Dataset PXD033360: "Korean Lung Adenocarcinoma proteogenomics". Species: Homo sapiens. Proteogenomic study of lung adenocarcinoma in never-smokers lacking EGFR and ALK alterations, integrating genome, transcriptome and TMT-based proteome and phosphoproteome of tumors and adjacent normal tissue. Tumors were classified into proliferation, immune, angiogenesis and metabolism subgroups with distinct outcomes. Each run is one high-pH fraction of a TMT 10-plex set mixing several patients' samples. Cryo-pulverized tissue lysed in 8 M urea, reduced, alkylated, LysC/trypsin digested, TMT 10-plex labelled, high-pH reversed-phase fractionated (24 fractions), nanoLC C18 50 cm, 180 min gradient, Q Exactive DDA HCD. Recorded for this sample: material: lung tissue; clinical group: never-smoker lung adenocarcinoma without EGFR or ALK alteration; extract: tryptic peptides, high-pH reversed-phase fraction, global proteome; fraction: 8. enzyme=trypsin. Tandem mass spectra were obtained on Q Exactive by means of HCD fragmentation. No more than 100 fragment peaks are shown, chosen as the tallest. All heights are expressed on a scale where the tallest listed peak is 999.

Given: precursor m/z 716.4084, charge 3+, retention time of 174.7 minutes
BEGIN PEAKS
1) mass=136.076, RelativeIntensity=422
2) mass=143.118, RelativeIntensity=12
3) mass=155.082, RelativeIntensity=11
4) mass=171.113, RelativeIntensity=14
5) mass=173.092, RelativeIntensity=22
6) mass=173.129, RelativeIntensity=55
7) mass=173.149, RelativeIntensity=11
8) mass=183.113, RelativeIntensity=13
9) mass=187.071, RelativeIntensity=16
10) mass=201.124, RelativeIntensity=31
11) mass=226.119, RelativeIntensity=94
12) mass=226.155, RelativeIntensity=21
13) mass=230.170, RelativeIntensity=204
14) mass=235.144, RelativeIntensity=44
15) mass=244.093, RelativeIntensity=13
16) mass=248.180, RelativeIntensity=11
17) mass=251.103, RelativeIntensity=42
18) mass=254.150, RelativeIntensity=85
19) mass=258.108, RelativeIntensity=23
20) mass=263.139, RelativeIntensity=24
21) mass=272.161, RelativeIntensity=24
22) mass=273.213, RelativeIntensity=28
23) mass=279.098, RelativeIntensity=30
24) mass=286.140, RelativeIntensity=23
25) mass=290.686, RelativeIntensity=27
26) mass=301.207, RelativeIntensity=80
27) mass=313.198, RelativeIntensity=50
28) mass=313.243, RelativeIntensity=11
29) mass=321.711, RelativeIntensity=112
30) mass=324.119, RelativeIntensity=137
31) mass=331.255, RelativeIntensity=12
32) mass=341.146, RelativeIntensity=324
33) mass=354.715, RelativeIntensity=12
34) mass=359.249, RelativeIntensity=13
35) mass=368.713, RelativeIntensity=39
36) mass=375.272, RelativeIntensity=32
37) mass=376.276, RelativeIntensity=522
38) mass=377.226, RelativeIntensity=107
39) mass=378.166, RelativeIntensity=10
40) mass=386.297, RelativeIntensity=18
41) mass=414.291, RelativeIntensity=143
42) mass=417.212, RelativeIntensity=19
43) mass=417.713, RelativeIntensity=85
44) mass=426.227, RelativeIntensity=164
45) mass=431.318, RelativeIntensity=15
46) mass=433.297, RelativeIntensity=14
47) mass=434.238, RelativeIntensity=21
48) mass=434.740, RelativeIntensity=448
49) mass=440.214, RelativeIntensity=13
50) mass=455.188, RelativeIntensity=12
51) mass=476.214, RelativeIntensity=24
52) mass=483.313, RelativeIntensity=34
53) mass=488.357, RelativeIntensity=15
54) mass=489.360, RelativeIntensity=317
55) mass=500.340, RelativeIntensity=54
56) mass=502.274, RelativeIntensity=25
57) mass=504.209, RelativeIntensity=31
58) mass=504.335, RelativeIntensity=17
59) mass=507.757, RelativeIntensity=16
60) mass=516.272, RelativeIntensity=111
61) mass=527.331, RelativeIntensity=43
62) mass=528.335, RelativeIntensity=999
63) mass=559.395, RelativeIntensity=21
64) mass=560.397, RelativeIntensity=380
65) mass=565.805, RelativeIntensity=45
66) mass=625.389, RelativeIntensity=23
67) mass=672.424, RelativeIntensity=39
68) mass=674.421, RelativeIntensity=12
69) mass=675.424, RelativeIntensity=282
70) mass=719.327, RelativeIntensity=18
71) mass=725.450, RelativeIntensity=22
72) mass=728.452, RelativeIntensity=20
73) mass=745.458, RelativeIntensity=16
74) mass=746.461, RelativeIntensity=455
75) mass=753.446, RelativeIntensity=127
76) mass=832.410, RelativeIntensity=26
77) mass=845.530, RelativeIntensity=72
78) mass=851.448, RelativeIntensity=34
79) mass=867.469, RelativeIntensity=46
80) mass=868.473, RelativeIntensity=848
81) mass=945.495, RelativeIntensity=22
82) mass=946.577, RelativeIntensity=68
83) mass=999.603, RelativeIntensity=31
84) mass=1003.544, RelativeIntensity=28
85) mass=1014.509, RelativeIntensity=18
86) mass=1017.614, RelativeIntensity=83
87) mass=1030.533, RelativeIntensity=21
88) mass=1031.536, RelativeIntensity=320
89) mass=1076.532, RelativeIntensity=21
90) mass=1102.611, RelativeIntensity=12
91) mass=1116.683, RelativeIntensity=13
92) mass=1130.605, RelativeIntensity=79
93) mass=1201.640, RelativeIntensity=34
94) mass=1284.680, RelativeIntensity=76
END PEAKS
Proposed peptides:
1. [TMT6plex]-ALNPQDYVATVADALK[TMT6plex], firm, 99%
Molecular formula: C91[13C]8H161N21[15N]2O29 | Precursor mass error: -0.3 ppm | Bonds covered: 15 of 15 | Taxon: Homo sapiens | Measured neutral mass: 2146.203 Da
Fragment matches: 376.276 [y1], 489.360 [y2], 560.397 [y3], 675.424 [y4], 746.461 [y5], 845.530 [y6], 946.577 [y7], 1017.614 [y8], 1116.683 [y9], 867.469 [y14^2+], 301.207 [b1], 414.291 [b2], 528.335 [b3], 625.389 [b4], 753.446 [b5], 868.473 [b6], 1031.536 [b7], 1130.605 [b8], 1201.640 [b9], 359.249 [y1-NH3], 728.452 [y5-H2O], 999.603 [y8-H2O], 851.448 [b6-NH3], 1014.509 [b7-NH3], 1284.680 [b10-H2O], 273.213 [a1], 386.297 [a2], 500.340 [a3], 725.450 [a5], 1003.544 [a7], 1102.611 [a8], 143.118 [int VA-CO], 155.082 [int AT-H2O], 171.113 [int VA], 173.092 [int AT], 173.129 [int TV-CO], 183.113 [int TV-H2O], 187.071 [int AD], 201.124 [int TV], 226.119 [int PQ], 235.144 [int YV-CO], 244.093 [int QD], 251.103 [int DY-CO], 254.150 [int VAT-H2O], 258.108 [int ADA], 263.139 [int YV], 272.161 [int VAT], 279.098 [int DY], 286.140 [int VAD], 341.146 [int PQD], 378.166 [int DYV], 455.188 [int NPQD], 504.209 [int PQDY], 136.076 [imm Y], 230.170 [whole tag]